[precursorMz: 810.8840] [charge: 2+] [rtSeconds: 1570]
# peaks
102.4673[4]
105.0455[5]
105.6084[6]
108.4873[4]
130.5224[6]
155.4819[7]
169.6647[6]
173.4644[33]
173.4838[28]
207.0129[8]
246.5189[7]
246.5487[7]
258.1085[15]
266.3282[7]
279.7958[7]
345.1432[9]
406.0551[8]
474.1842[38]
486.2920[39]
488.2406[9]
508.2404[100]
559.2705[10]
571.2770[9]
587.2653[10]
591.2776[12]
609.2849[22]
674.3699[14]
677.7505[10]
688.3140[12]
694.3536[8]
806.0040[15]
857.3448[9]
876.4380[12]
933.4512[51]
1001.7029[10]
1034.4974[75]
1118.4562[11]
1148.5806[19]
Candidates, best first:
- SEQEITGSDSTPELK | 0.99
Modifications: none | Elemental formula: C66H109N17O30 | Precursor error: +0.5 ppm | Explained intensity: 45% | Backbone bonds with an ion: 7 of 14 | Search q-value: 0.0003 | Protein match: Poly(A) binding protein Nab2 (nab2, B6K495) | Location: 106-120 | Protein's organism: Schizosaccharomyces japonicus
Annotated peaks:
* 1034.4974 = y10+
* 933.4512 = y9+
* 486.2920 = y4+
* 474.1842 = b4+
* 258.1085 = int EQ
* 674.3699 = y6+
* 876.4380 = y8+
* 688.3140 = b6+
* 1118.4562 = b11-NH3+
* 587.2653 = b5+
* 559.2705 = a5+
* 345.1432 = b3+

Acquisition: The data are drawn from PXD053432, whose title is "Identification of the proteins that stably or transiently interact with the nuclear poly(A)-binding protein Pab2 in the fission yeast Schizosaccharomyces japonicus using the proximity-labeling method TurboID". Sampled organism(s): Schizosaccharomyces japonicus. Experimental condition: material: vegetative cells; genotype: Pab2-TurboID fusion; treatment: bait: Pab2-TurboID proximity labeling; extract: streptavidin enrichment of biotinylated proteins. Enzyme: trypsin. Spectra were recorded on Orbitrap Fusion using HCD fragmentation.